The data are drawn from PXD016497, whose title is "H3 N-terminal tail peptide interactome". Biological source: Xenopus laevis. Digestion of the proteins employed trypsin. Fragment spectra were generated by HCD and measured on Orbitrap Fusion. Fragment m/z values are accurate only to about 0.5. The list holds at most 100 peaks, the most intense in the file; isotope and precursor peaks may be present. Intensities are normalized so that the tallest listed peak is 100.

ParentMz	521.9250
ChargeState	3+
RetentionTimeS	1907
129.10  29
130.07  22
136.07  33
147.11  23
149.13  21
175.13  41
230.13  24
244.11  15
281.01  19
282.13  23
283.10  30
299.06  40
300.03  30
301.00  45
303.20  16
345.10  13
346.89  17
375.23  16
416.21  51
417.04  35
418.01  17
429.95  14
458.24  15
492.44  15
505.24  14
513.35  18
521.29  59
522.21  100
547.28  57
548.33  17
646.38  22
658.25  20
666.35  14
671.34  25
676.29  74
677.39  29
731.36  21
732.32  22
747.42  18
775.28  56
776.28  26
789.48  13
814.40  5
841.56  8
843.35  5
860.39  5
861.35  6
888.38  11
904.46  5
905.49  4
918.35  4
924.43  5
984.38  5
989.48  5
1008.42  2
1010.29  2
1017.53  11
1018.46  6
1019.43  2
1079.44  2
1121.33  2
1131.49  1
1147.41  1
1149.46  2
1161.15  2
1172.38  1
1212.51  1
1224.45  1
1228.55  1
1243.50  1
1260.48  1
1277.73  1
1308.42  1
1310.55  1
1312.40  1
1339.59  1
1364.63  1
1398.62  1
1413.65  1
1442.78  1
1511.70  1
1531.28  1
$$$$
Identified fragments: 175.13 -> y1 | 303.20 -> y2 | 416.21 -> y3 | 547.28 -> y4 | 676.29 -> y5 | 789.48 -> y6 | 918.35 -> y7 | 666.35 -> y10++ | 732.32 -> y11++ | 646.38 -> b5 | 775.28 -> b6 | 888.38 -> b7 | 1017.53 -> b8 | 658.25 -> y5-H2O | 860.39 -> a7 | 989.48 -> a8 | 548.33 -> y4 isotope | 677.39 -> y5 isotope | 776.28 -> b6 isotope | 1018.46 -> b8 isotope
First choice: TMREQELEMLQR
Match confidence: very strong
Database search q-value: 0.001
Source protein: Splicing factor Cactin (cactin.L, A0A1L8HW42)
Protein positions: 298-309
Protein's organism: Xenopus laevis
Order taken from the database: R3-Q5